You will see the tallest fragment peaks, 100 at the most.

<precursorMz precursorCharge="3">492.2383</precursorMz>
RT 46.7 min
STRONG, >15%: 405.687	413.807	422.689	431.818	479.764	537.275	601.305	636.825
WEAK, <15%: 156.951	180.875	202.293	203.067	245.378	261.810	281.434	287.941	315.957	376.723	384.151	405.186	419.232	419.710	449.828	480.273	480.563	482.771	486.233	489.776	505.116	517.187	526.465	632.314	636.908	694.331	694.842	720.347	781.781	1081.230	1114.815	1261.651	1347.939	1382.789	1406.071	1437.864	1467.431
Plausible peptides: {"SDAQDGPRVRYNP": "90%"}
Molecular formula: C61H95N21O22; Monoisotopic mass: 1473.6961 Da; Error: -2.0 ppm; Intensity explained: 48%; Bond coverage: 5 of 12; From protein: Nuclear RNA export factor 1 (NXF1, Q9UBU9); Location: 62-74; Measured neutral mass: 1473.693 Da; Residues whose order the peaks leave open: G6-P13
Peak assignments:
- b_2, 203.067
- b_4-H2O, 384.151
- y_8++, 479.764
- precursor-H2O+++, 486.233
- b_5, 517.187
- y_9++, 537.275
- y_10++, 601.305
- y_11++, 636.825
- y_12++, 694.331

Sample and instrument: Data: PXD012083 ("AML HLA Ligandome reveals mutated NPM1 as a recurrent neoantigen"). Derived from Homo sapiens. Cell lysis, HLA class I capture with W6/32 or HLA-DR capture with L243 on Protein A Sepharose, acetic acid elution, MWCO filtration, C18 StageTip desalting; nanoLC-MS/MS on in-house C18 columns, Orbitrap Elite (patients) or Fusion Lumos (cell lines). Sample conditions: material: peripheral blood mononuclear cells; clinical group: acute myeloid leukemia; extract: HLA-bound peptides (immunoprecipitation). A protease was not used on the sample before the peptides were measured. These are CID spectra.